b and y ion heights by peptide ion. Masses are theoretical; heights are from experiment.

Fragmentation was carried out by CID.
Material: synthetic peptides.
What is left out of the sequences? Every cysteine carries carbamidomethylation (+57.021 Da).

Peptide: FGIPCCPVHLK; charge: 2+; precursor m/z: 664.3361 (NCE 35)
205.097 (1) = b2+
260.197 (1) = y2+
297.192 (1) = y5++
318.181 (2) = b3+
377.207 (1) = y6++
397.256 (2) = y3+
415.234 (1) = b4+
457.223 (2) = y7++
505.749 (100) = y8++
534.741 (3) = b9++
562.291 (6) = y9++
575.265 (2) = b5+
590.802 (3) = y10++
591.283 (3) = b10++
593.377 (5) = y5+
735.295 (2) = b6+
753.408 (5) = y6+
832.348 (1) = b7+
913.438 (2) = y7+
931.416 (2) = b8+
1010.491 (26) = y8+
1068.475 (1) = b9+
1123.575 (1) = y9+
1180.597 (1) = y10+
1181.559 (2) = b10+

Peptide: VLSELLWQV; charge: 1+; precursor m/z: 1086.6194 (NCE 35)
429.234 (2) = b4+
432.224 (5) = y3+
542.318 (15) = b5+
545.308 (5) = y4+
655.403 (42) = b6+
658.392 (5) = y5+
787.435 (3) = y6+
841.482 (96) = b7+
874.467 (7) = y7+
969.540 (100) = b8+
987.551 (2) = y8+

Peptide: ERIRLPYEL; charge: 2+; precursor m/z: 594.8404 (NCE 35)
261.145 (5) = y2+
278.172 (2) = b4++
286.151 (3) = b2+
383.240 (2) = b6++
399.235 (2) = b3+
424.208 (1) = y3+
452.269 (1) = y7++
464.772 (15) = b7++
521.261 (14) = y4+
529.293 (84) = b8++
530.319 (100) = y8++
555.336 (4) = b4+
634.345 (6) = y5+
668.420 (2) = b5+
765.473 (1) = b6+
790.446 (5) = y6+
903.530 (11) = y7+
928.536 (1) = b7+
1057.579 (2) = b8+
1059.631 (1) = y8+

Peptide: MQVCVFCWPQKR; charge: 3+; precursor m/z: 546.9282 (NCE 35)
175.119 (1) = y1+
216.140 (1) = y3++
260.106 (12) = b2+
264.666 (1) = y4++
303.214 (1) = y2+
357.706 (1) = y5++
359.175 (4) = b3+
431.272 (1) = y3+
437.721 (1) = y6++
511.255 (6) = y7++
519.205 (2) = b4+
528.325 (4) = y4+
560.790 (4) = y8++
618.274 (1) = b5+
640.805 (31) = y9++
690.339 (100) = y10++
714.405 (1) = y5+
732.833 (1) = b11++
754.368 (19) = y11++
765.342 (1) = b6+
874.435 (1) = y6+
925.373 (1) = b7+
1021.504 (1) = y7+
1111.452 (1) = b8+
1120.572 (1) = y8+
1280.603 (1) = y9+
1336.563 (1) = b10+

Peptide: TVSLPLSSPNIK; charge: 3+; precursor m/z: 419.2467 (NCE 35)
130.602 (1) = y2++
147.113 (1) = y1+
201.123 (63) = b2+
236.150 (1) = y4++
260.197 (1) = y2+
279.666 (2) = y5++
288.155 (1) = b3+
323.182 (4) = y6++
374.240 (3) = y3+
379.724 (1) = y7++
401.239 (48) = b4+
428.250 (28) = y8++
471.293 (7) = y4+
498.292 (23) = b5+
528.308 (100) = y10++
558.325 (6) = y5+
577.843 (1) = y11++
611.376 (5) = b6+
645.357 (23) = y6+
698.408 (1) = b7+
758.441 (1) = y7+
855.493 (2) = y8+

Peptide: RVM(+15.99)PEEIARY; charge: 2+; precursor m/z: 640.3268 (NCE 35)
182.081 (1) = y1+
256.177 (2) = b2+
315.157 (1) = b5++
326.177 (1) = y5++
338.182 (2) = y2+
403.212 (13) = b3+
409.219 (2) = y3+
436.221 (2) = b7++
439.224 (5) = y7++
471.739 (2) = b8++
500.265 (1) = b4+
512.742 (3) = y8++
522.303 (69) = y4+
549.790 (100) = b9++
562.276 (1) = y9++
629.308 (18) = b5+
651.346 (30) = y5+
758.350 (55) = b6+
780.389 (1) = y6+
871.434 (22) = b7+
877.441 (21) = y7+
942.471 (18) = b8+
1024.477 (3) = y8+
1098.572 (1) = b9+
1123.545 (6) = y9+

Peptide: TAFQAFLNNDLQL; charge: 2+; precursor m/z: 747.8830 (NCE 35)
260.160 (6) = y2+
320.160 (6) = b3+
373.245 (4) = y3+
448.219 (11) = b4+
488.271 (8) = y4+
519.256 (27) = b5+
602.314 (18) = y5+
666.325 (100) = b6+
716.357 (73) = y6+
779.409 (48) = b7+
829.441 (88) = y7+
893.452 (13) = b8+
976.510 (30) = y8+
1007.495 (10) = b9+
1047.547 (23) = y9+
1122.521 (13) = b10+
1175.605 (11) = y10+
1235.605 (31) = b11+
1322.674 (1) = y11+
1363.664 (3) = b12+
1393.711 (1) = y12+

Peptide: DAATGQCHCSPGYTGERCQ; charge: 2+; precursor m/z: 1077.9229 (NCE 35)
307.107 (1) = y2+
359.156 (1) = b4+
416.178 (1) = b5+
463.208 (7) = y3+
544.236 (1) = b6+
592.251 (3) = y4+
593.224 (1) = b11++
649.272 (15) = y5+
657.764 (1) = y11++
703.267 (1) = b13++
704.267 (4) = b7+
726.293 (3) = y12++
750.320 (21) = y6+
753.790 (1) = b14++
782.301 (1) = b15++
806.308 (8) = y13++
841.326 (14) = b8+
846.823 (1) = b16++
870.338 (1) = y14++
898.849 (24) = y15++
913.383 (7) = y7+
924.873 (8) = b17++
949.372 (38) = y16++
970.405 (13) = y8+
984.891 (28) = y17++
1001.356 (27) = b9+
1004.888 (16) = b18++
1020.409 (100) = y18++
1067.458 (60) = y9+
1088.388 (13) = b10+
1154.490 (49) = y10+
1185.441 (1) = b11+
1242.463 (2) = b12+
1314.520 (43) = y11+
1405.526 (18) = b13+
1451.579 (24) = y12+
1506.574 (8) = b14+
1563.595 (1) = b15+
1611.610 (10) = y13+
1692.638 (7) = b16+
1739.668 (1) = y14+
1796.690 (4) = y15+
1848.739 (1) = b17+
1897.737 (2) = y16+
1968.775 (1) = y17+

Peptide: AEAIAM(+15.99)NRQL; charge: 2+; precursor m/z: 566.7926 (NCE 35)
201.087 (24) = b2+
260.160 (9) = y2+
272.124 (44) = b3+
339.174 (1) = y5++
374.692 (4) = y6++
385.208 (26) = b4+
416.262 (10) = y3+
431.234 (10) = y7++
437.216 (10) = b8++
456.245 (12) = b5+
466.753 (57) = y8++
501.245 (70) = b9++
530.305 (28) = y4+
531.274 (7) = y9++
603.281 (16) = b6+
677.340 (35) = y5+
717.324 (5) = b7+
748.377 (100) = y6+
861.461 (20) = y7+
873.425 (23) = b8+
932.498 (19) = y8+
1001.483 (3) = b9+

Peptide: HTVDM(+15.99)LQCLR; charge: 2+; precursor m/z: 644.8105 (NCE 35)
239.114 (35) = b2+
288.203 (3) = y2+
338.182 (4) = b3+
345.192 (11) = y5++
357.168 (30) = b6++
421.197 (1) = b7++
448.234 (23) = y3+
453.209 (50) = b4+
476.223 (10) = y7++
501.213 (4) = b8++
525.757 (5) = y8++
576.281 (41) = y9++
576.292 (41) = y4+
600.245 (23) = b5+
689.376 (15) = y5+
713.329 (14) = b6+
836.412 (52) = y6+
841.387 (11) = b7+
951.439 (40) = y7+
1001.418 (4) = b8+
1050.507 (100) = y8+
1114.502 (13) = b9+
1151.555 (31) = y9+

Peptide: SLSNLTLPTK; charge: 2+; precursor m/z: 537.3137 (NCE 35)
201.123 (24) = b2+
248.160 (3) = y2+
280.176 (1) = y5++
288.155 (7) = b3+
345.213 (78) = y3+
402.198 (4) = b4+
437.256 (13) = y8++
458.297 (42) = y4+
493.798 (3) = y9++
515.282 (29) = b5+
559.345 (62) = y5+
616.330 (16) = b6+
672.429 (13) = y6+
729.414 (24) = b7+
786.472 (16) = y7+
826.467 (2) = b8+
873.504 (100) = y8+
927.515 (4) = b9+

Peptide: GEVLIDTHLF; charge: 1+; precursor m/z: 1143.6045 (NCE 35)
399.224 (1) = b4+
416.229 (3) = y3+
512.308 (1) = b5+
517.277 (5) = y4+
627.335 (1) = b6+
632.304 (5) = y5+
728.383 (3) = b7+
745.388 (3) = y6+
858.472 (4) = y7+
865.441 (38) = b8+
957.540 (5) = y8+
978.525 (100) = b9+
1086.583 (1) = y9+